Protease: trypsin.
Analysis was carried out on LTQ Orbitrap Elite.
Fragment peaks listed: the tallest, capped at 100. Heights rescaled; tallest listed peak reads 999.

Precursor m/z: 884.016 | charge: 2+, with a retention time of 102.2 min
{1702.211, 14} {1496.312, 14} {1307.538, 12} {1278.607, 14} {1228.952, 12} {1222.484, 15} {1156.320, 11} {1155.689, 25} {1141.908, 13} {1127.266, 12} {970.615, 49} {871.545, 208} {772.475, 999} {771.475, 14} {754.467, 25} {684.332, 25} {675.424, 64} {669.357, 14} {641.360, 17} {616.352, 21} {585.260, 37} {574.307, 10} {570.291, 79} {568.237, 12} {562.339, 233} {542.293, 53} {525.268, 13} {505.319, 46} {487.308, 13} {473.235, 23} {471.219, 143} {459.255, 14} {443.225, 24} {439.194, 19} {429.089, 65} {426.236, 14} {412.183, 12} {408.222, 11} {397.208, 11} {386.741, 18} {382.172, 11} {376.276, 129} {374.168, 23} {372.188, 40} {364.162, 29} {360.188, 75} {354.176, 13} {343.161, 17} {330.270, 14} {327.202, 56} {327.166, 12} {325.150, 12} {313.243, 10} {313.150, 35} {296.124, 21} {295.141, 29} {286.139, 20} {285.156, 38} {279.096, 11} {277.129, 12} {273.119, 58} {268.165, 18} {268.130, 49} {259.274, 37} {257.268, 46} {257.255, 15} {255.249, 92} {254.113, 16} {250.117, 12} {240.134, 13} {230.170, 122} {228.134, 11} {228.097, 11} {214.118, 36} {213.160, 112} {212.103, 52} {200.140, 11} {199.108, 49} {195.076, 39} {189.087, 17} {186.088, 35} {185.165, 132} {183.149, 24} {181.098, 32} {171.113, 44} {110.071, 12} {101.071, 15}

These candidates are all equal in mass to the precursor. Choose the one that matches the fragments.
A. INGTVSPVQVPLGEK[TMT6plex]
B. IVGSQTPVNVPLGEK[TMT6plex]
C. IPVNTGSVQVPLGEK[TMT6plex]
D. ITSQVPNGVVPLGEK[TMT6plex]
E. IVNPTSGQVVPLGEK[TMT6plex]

E = IVNPTSGQVVPLGEK[TMT6plex].

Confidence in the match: very strong, 99%
Annotated peaks:
mz,ion
101.071,imm. Q
171.113,int. LG
181.098,int. PT-H2O
185.165,a2
186.088,int. GQ
189.087,int. TS
199.108,int. PT
200.140,int. QV-CO
212.103,int. NP
213.160,b2
214.118,int. VN
228.134,int. QV
230.170,whole tag
268.130,int. PTS-H2O
268.165,int. PLG
273.119,int. SGQ
285.156,int. GQV
286.139,int. PTS
295.141,int. NPT-H2O
313.150,int. NPT
327.202,b3
343.161,int. PTSG
372.188,int. SGQV
374.168,int. TSGQ
376.276,y1
397.208,int. PLGE
471.219,int. PTSGQ
487.308,y2-H2O
505.319,y2
562.339,y3
570.291,int. PTSGQV
641.360,a7
669.357,b7
675.424,y4
754.467,y5-H2O
772.475,y5
871.545,y6
970.615,y7
1155.689,y9